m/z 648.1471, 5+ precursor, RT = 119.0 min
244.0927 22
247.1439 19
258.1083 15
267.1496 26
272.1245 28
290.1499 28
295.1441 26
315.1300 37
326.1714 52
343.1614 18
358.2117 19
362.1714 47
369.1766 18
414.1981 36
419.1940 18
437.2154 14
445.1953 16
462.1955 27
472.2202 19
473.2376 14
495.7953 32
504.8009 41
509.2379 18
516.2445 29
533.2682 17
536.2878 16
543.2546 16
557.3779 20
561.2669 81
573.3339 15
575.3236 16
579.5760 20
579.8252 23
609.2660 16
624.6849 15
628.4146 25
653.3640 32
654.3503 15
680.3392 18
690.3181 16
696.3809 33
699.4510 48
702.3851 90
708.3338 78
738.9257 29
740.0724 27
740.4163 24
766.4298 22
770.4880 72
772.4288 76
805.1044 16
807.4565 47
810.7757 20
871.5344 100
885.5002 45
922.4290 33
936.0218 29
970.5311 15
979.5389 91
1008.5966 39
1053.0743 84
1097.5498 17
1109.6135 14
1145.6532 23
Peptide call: VGDAAFFVDPLFSTGVHFALHHTAAAAVLVR
Assignment confidence: 99%
Mods: none; Molecular formula: C152H226N40O39; Theoretical neutral mass: 3235.6931 Da; Precursor error: +1.9 ppm; Intensity explained: 82%; Bonds covered: 21 of 30; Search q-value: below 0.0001; Organism: Myxococcus xanthus; Residues whose order the peaks leave open: V1-D3, G15-V16, F18-L20, A27-R31
Fragment assignments: internal GDA (244.0927) | internal FV (247.1439) | internal DAA (258.1083) | internal FF-28 (267.1496) | b3 (272.1245) | internal AAF (290.1499) | internal FF (295.1441) | internal GDAA (315.1300) | internal DPL (326.1714) | b4 (343.1614) | internal PLF (358.2117) | internal FVD (362.1714) | b5 (414.1981) | internal AAFF (437.2154) | internal DPLF (473.2376) | y10-18^2 (495.7953) | y10^2 (504.8009) | internal FFVD (509.2379) | a6 (533.2682) | b6-18 (543.2546) | y5 (557.3779) | b6 (561.2669) | y11^2 (573.3339) | y6 (628.4146) | y19^3 (653.3640) | a7 (680.3392) | b7-18 (690.3181) | y7 (699.4510) | y20^3 (702.3851) | b7 (708.3338) | y14^2 (738.9257) | y21^3 (740.0724) | y8 (770.4880) | y22^3 (772.4288) | y15^2 (807.4565) | y23^3 (810.7757) | y9 (871.5344) | y17^2 (885.5002) | b9 (922.4290) | y18^2 (936.0218) | y19-18^2 (970.5311) | y19^2 (979.5389) | y10 (1008.5966) | y20^2 (1053.0743) | y21^2 (1109.6135) | y11 (1145.6532)

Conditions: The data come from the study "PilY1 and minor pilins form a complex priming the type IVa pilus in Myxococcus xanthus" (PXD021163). Derived from Myxococcus xanthus DK 1622. Sample conditions: strain: DK1622 derivative. Cleavage enzyme: trypsin. Instrument of acquisition: Q Exactive.